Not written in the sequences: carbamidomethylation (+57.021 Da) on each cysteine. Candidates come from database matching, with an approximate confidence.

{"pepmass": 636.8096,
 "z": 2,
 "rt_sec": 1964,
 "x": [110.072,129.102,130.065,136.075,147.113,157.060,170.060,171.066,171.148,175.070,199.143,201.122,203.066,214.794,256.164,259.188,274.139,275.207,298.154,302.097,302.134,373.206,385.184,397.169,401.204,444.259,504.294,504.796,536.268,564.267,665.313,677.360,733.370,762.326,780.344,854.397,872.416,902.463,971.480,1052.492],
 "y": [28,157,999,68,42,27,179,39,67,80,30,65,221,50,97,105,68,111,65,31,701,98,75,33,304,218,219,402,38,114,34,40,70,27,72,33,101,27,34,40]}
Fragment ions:
147.113 → y1
275.207 → y2
872.416 → y6
971.480 → y7
203.066 → b2
302.134 → b3
401.204 → b4
564.267 → b5
665.313 → b6
780.344 → b7
129.102 → y1-H2O
854.397 → y6-H2O
762.326 → b7-H2O
175.070 → a2
274.139 → a3
373.206 → a4
536.268 → a5
136.075 → Y immonium
Top candidate: SDVVYTDW(+31.99)KK [fairly confident]
Modifications: dioxidation on W8; Calculated monoisotopic mass: 1271.6034 Da; Precursor error: +1.0 ppm; Intensity explained: 44%; Cleavages seen: 8 of 9; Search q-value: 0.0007; Neutral mass: 1271.605 Da

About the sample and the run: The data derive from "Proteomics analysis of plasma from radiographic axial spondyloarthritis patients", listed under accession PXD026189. The sample was obtained from Homo sapiens. The digestion used trypsin. The spectra were recorded on Q Exactive HF.